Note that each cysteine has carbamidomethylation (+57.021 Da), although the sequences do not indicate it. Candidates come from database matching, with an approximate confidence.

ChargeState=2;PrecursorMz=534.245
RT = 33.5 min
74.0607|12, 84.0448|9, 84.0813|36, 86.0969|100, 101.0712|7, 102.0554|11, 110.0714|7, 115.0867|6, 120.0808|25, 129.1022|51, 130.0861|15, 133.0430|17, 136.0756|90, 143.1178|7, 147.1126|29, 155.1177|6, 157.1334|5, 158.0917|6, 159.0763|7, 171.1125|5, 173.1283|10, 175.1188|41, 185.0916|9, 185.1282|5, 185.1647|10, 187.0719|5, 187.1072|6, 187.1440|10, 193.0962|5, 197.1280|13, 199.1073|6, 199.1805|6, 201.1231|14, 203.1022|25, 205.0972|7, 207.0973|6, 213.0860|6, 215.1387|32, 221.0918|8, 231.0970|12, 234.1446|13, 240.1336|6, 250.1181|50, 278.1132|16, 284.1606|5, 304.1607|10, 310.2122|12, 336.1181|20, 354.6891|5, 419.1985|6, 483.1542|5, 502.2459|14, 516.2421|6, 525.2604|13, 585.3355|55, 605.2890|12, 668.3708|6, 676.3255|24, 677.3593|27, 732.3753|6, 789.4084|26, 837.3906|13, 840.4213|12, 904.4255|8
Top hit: YGDM[Oxidation]PALER
Probability correct: 99%
Calculated mass: 1066.4753 Da
Matched peaks:
ion	m/z
immonium E-H2O	84.0448
immonium L/I	86.0969
immonium E	102.0554
immonium Y	136.0756
y1-NH3	158.0917
y1	175.1188
a2	193.0962
b2	221.0918
y2	304.1607
b3	336.1181
b4	483.1542
parent-CH4SO^2	502.2459
y5	585.3355
y6-CH4SO	668.3708
y6	732.3753
y8-CH4SO	840.4213
y8	904.4255

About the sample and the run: Peptides were produced with trypsin as the protease. Spectra were acquired by HCD fragmentation; the instrument was Q Exactive Plus.